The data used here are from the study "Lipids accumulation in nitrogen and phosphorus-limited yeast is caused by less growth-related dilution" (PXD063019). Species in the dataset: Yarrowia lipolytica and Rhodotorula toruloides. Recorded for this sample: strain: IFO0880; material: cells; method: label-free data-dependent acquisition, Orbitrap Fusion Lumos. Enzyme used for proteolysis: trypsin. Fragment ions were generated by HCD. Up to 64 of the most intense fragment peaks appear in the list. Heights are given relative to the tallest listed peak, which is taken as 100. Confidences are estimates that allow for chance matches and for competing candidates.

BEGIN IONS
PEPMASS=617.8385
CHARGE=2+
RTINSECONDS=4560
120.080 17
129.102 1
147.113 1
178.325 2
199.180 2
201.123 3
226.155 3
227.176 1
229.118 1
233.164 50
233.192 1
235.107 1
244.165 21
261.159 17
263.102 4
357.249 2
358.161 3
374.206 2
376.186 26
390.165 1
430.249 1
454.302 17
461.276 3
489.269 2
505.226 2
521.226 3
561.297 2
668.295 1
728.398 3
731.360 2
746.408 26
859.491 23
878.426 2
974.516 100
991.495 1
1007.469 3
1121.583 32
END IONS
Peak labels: y1 +K = 147.113; y2 +P = 244.165; y3 +L = 357.249; y4 +P = 454.302; y6 +EY = 746.408; y7 +I = 859.491; y7++ = 430.249; y8 +D = 974.516; y9 +F = 1121.583; y9++ = 561.297; b2 +IF = 261.159; b3 +D = 376.186; b4 +I = 489.269; b7 +EYP = 878.426; y1-H2O = 129.102; y2-H2O = 226.155; y6-H2O = 728.398; a2 = 233.164; a4 = 461.276; int DI-CO = 201.123; int DI = 229.118; int FD-CO = 235.107; int FD = 263.102; int DIE = 358.161; int YPL = 374.206; int EYP = 390.165; int FDIE = 505.226; int DIEY = 521.226; immonium F = 120.080
Ranked matches:
  IFDIEYPLPK | 0.99
Mods: none
Precursor mass error: -1.7 ppm
Intensity explained: 96%
Backbone bonds with an ion: 8 of 9